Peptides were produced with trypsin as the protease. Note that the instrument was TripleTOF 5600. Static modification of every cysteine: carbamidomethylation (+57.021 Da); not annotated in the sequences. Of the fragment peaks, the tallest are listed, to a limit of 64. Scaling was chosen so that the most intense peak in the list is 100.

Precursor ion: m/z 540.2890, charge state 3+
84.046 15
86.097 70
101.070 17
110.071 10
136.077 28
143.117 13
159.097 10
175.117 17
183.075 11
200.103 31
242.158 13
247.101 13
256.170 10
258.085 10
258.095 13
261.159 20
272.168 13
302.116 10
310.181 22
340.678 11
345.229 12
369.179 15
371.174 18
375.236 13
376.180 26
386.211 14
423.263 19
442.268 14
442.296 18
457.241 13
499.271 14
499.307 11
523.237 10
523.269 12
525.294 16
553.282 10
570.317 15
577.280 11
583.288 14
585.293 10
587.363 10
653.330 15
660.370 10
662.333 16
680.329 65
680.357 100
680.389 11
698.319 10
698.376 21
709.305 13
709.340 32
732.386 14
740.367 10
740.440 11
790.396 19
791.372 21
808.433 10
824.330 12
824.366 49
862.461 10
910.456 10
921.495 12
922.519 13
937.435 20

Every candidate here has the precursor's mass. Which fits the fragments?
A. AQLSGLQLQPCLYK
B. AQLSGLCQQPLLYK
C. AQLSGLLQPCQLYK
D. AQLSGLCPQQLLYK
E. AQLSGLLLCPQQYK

Choose A, AQLSGLQLQPCLYK. The b and y ions that match come to 10 for A, 5 for B, 5 for C, 5 for D and 4 for E.

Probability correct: 99%
Peaks accounted for:
680.357	y(5)
86.097	immonium L/I
200.103	b(2)
136.077	immonium Y
310.181	y(2)
791.372	y(6)-NH3
698.376	b(7)
423.263	y(3)
371.174	internal PCL
101.070	immonium Q
84.046	immonium Q-NH3
570.317	b(6)
583.288	y(4)
457.241	b(5)
921.495	y(7)
183.075	b(2)-NH3
340.678	y(5)²⁺